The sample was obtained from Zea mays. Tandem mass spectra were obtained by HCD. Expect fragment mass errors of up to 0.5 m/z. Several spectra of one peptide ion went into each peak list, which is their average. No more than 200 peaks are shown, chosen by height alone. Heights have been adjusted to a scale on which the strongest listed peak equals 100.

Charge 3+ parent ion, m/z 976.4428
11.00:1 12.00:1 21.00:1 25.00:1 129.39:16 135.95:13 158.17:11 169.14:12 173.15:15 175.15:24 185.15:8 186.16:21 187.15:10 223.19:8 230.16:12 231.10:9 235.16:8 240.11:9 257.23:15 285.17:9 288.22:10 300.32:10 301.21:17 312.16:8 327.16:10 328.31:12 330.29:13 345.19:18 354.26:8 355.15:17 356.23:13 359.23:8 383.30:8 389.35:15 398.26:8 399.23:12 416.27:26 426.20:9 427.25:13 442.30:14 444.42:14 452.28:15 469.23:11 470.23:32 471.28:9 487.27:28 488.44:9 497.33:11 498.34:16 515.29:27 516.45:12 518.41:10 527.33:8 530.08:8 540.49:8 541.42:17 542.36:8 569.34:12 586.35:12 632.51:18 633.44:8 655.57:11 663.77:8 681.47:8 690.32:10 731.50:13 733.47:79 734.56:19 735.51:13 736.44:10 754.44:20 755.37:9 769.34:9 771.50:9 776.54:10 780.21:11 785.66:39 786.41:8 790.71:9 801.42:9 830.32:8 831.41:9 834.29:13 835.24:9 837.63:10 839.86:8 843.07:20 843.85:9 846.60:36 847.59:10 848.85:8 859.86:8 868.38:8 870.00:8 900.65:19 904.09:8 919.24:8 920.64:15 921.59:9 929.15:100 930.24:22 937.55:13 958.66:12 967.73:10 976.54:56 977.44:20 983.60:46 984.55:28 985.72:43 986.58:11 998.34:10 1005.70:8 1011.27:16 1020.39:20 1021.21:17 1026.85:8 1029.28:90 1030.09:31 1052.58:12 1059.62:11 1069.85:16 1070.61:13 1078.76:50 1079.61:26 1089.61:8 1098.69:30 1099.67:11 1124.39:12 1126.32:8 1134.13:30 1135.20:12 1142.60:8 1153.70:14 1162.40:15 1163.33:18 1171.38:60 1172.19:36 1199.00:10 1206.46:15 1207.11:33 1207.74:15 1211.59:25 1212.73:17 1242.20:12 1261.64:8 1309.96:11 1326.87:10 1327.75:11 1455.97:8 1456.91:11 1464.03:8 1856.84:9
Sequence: VDDNAAGQVSLGDDDEDLDHITNETLR
Confidence: 0.99
Order not fixed by the main ion series: V1-D3, N4-A5, G7-Q8, G12-D14
Fragment assignments: 175.15 -> y1; 288.22 -> y2; 389.35 -> y3; 518.41 -> y4; 632.51 -> y5; 733.47 -> y6; 846.60 -> y7; 983.60 -> y8; 1098.69 -> y9; 1211.59 -> y10; 1326.87 -> y11; 1455.97 -> y12; 785.66 -> y13++; 929.15 -> y16++; 985.72 -> y17++; 1029.28 -> y18++; 1078.76 -> y19++; 1171.38 -> y21++; 1207.11 -> y22++; 330.29 -> b3; 515.29 -> b5; 586.35 -> b6; 801.42 -> b16++; 158.17 -> y1-NH3; 312.16 -> b3-H2O; 426.20 -> b4-H2O; 427.25 -> b4-NH3; 569.34 -> b6-NH3; 1052.58 -> b11-H2O; 416.27 -> a4; 487.27 -> a5; 516.45 -> b5 M+1; 633.44 -> y5 M+1; 734.56 -> y6 M+1; 847.59 -> y7 M+1; 984.55 -> y8 M+1; 1099.67 -> y9 M+1; 1212.73 -> y10 M+1